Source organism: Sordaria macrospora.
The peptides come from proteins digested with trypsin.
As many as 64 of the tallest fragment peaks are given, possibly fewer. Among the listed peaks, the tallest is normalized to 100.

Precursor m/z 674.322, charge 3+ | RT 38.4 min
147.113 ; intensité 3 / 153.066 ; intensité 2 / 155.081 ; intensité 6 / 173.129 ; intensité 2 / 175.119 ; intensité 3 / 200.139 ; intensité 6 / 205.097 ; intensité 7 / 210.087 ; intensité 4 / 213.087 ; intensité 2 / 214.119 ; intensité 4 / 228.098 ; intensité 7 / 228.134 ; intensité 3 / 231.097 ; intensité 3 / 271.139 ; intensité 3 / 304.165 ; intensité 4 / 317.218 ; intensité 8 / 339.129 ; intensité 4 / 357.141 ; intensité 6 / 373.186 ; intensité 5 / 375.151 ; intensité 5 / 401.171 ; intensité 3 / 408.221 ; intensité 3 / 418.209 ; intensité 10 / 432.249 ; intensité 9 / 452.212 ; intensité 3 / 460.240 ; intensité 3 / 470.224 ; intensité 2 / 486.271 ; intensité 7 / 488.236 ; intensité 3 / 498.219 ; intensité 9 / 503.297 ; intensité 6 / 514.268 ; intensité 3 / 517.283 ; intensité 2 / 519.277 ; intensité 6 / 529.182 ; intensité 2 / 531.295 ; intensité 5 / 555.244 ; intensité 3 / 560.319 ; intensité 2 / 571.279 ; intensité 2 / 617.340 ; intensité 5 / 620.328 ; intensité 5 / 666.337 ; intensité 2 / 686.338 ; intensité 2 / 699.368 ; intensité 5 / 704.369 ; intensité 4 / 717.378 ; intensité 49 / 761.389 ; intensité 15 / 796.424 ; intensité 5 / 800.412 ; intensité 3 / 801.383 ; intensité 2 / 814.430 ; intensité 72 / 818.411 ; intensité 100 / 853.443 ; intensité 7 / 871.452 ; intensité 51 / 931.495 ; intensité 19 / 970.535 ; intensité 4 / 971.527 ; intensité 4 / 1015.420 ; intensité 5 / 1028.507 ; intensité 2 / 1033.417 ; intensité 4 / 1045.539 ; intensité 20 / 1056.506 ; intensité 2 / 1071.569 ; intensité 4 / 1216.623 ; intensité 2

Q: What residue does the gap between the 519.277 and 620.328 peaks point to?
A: The difference is 101.051, which corresponds to threonine (T), residue mass 101.048.

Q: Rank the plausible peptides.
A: GSTEIGNM[Oxidation]GSTVGPPTSN[Deamidated]GIK
Est. probability: 0.99
Lower-ranked matches: -

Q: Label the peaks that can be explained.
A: 147.113 = y1, 155.081 = int GP, 213.087 = int TE-H2O, 228.098 = b3-H2O, 231.097 = int TE, 317.218 = y3, 357.141 = b4-H2O, 375.151 = b4, 432.249 = y4, 460.240 = a5, 470.224 = b5-H2O, 488.236 = b5, 498.219 = int PPTSN[Deamidated], 519.277 = y5, 555.244 = int PPTSN[Deamidated]G, 620.328 = y6, 699.368 = y7-H2O, 717.378 = y7, 796.424 = y8-H2O, 814.430 = y8, 853.443 = y9-H2O, 871.452 = y9, 1033.417 = b11-H2O, 1071.569 = y11

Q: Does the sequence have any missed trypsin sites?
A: No missed cleavages.

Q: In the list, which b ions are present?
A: b4 and b5.

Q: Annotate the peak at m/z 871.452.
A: The annotation at m/z 871.452 is y9, which stands for the last 9 residues (GPPTSNGIK), charge 1+.